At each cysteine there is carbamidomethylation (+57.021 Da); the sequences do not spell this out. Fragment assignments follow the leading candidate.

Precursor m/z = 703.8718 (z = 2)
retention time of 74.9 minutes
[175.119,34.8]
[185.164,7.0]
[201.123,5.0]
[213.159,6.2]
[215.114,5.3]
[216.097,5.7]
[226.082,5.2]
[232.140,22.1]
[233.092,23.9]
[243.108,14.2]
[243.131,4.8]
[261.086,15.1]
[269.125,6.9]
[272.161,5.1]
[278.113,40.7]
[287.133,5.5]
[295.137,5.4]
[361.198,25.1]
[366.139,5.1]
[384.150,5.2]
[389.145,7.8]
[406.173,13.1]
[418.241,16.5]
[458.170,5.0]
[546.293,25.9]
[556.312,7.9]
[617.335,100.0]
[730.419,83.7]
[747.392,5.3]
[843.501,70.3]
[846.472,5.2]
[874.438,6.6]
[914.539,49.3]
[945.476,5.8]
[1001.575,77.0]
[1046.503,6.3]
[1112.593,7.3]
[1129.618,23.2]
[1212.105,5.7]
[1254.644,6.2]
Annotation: 175.119 = y1, 215.114 = y2-NH3, 216.097 = internal QS, 232.140 = y2, 243.108 = internal NQ, 261.086 = b2-NH3, 269.125 = internal QSA-H2O, 272.161 = internal SAL, 278.113 = b2, 287.133 = internal QSA, 389.145 = b3-NH3, 406.173 = b3, 418.241 = y4, 546.293 = y5, 556.312 = y11-H2O^2+, 617.335 = y6, 730.419 = y7, 843.501 = y8, 914.539 = y9, 1001.575 = y10, 1112.593 = y11-NH3, 1129.618 = y11
Interpretation: YNQSALLAQSVGR, 0.99
Modified residues: none
Chemical formula: C60H99N19O20
Intensity explained: 82%
Protein: Competence protein F, putative (SPO0071, Q5LWM2)
Species: Ruegeria pomeroyi
Measured neutral mass: 1405.729 Da

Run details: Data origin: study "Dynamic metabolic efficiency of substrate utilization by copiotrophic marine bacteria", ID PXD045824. Organisms in this study: Alteromonas macleodii and Ruegeria pomeroyi DSS-3. Recorded for this sample: strain: DSS-3; material: cells; medium: acetate. Enzymatic digestion was performed using trypsin. MS/MS acquired on Orbitrap Fusion.